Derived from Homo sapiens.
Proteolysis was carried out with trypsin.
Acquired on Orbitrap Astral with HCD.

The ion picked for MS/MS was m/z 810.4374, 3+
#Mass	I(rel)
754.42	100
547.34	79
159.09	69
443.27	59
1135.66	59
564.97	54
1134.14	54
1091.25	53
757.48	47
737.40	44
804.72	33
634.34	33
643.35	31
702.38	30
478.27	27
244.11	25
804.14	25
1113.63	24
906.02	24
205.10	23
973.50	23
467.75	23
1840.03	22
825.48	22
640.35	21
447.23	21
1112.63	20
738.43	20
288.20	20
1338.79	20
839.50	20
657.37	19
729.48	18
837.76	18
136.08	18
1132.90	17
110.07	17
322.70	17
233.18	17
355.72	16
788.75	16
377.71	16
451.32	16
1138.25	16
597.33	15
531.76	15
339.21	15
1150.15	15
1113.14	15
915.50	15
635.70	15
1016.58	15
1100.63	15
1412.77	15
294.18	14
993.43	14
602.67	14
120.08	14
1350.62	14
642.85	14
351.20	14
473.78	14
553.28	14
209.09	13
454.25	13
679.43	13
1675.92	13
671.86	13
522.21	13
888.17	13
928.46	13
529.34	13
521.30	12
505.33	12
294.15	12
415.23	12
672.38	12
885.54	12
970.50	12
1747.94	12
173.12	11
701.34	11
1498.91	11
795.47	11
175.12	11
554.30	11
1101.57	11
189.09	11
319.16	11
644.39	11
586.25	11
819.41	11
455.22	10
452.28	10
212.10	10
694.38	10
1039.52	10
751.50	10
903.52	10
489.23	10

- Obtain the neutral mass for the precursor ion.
  Multiplying (m/z − 1.00728) by 3 gives a neutral mass of 2428.290 Da.

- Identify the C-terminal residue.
  R, arginine.

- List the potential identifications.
    (tmtpro)-LEPLQMTWGMLAPPLGNTR: confident, 99%

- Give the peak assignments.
  754.42  y7
547.34  b2
159.09  imm W
757.48  b4
737.40  y7-17
640.35  y6-17
447.23  y4
657.37  y6
729.48  a4
377.71  y7(2+)
1016.58  b6
1675.92  b12
529.34  b2-18
885.54  b5
175.12  y1
644.39  b3

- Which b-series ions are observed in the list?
  b2, b3, b4, b5, b6 and b12.

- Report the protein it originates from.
  Serine/threonine-protein phosphatase 6 regulatory subunit 1 (PPP6R1, Q9UPN7), residues 337 to 355.